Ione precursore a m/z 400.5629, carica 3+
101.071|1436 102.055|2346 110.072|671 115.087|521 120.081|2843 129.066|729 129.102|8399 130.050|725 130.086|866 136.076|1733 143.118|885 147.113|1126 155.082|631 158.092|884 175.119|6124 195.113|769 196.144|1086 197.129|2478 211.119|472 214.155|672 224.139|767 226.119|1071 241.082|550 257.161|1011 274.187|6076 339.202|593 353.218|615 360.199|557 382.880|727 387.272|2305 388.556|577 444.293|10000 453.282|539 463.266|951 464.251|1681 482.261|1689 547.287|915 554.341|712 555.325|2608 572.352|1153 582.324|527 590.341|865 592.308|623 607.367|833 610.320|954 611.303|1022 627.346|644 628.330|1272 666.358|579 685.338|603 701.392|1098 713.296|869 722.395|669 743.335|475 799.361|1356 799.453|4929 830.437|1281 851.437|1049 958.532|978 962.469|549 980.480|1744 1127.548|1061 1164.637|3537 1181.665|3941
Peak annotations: 175.119: y(1) +R; 274.187: y(2) +V; 387.272: y(3) +L; 444.293: y(4) +G; 572.352: y(5) +Q; 701.392: y(6) +E; 830.437: y(7) +E; 958.532: y(8) +K; 628.330: b(5); 158.092: y(1)-NH3; 257.161: y(2)-NH3; 555.325: y(5)-NH3; 224.139: b(2)-H2O; 353.218: b(3)-NH3; 482.261: b(4)-NH3; 610.320: b(5)-H2O; 611.303: b(5)-NH3; 101.071: a(1); 214.155: a(2); 102.055: imm(E)
Assignment: QLKEEQGLVR
How sure: very strong
PTMs: none; Calculated mass: 1198.6670 Da; Share of listed intensity explained: 43%; Backbone bonds with an ion: 8 of 9; Source protein: rRNA-processing protein UTP23 homolog (Utp23, Q9CX11); Protein positions: 177-186; Precursor neutral mass: 1198.667 Da

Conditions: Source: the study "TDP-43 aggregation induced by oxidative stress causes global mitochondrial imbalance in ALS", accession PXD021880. Species sampled: Mus musculus. Protease: trypsin. Note that the instrument was Q Exactive HF. Fragment peaks have been charge-reduced to 1+ wherever their charge could be determined.